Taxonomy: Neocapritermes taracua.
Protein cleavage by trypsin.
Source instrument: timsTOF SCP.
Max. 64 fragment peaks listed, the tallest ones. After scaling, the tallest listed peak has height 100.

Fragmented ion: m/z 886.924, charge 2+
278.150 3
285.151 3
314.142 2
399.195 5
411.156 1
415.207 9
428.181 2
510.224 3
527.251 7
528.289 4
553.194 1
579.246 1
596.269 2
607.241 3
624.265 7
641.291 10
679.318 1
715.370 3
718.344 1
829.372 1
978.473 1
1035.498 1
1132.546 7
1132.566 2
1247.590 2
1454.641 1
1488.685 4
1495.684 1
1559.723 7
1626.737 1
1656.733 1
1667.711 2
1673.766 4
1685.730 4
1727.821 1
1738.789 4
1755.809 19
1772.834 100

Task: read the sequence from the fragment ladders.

Charge 2+ and m/z 886.924 put the neutral mass of the precursor at 1771.833 Da.

y series | from C-terminus | start H2O + H+ (19.018):
y2 278.150: +259.132 = a mass that would fit K + M
y3 415.207: +137.057 = H
y4 528.289: +113.082 = L/I
y ion 978.473: +450.184 = residues left unassigned
y ion 1035.498: +57.025 = G
y ion 1132.546: +97.048 = P
y ion 1488.685: +356.139 = residues left unassigned
y ion 1559.723: +71.038 = A
y ion 1673.766: +114.043 = N
Difference between MH+ and the last y ion: 99.07 = V

b series, N-terminal residue first, counted from a proton (1.007):
b ion 285.151: +284.144 = a mass that would fit F + H, or Q + R
b ion 399.195: +114.044 = N
b ion 527.251: +128.056 = Q
b ion 641.291: +114.040 = N
b ion 1495.684: +854.393 = residues left unassigned
b ion 1626.737: +131.053 = M
Delta mass, final b ion to full peptide (MH+ minus water): 128.09 = K

From these steps alone: VNANQNPG<450.184>LHMK. Any L could be I.

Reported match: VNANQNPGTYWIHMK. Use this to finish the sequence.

Gap 450.184 -> TYW (450.190)
The peptide's calculated mass is 1771.846 Da.

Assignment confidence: very strong, 99%
Fragment assignments: y2 at 278.150, y3 at 415.207, y4 at 528.289, y7 at 978.473, y8 at 1035.498, y9 at 1132.546, y12 at 1488.685, y13 at 1559.723, y14 at 1673.766, b3 at 285.151, b4 at 399.195, b5 at 527.251, b6 at 641.291, b13 at 1495.684, b14 at 1626.737, y11-17^2+ at 679.318, y14-17 at 1656.733, b5-17 at 510.224, b6-17 at 624.265, parent at 1772.834, int(ANQ) at 314.142, int(NANQ) at 428.181, int(PGTYWI) at 718.344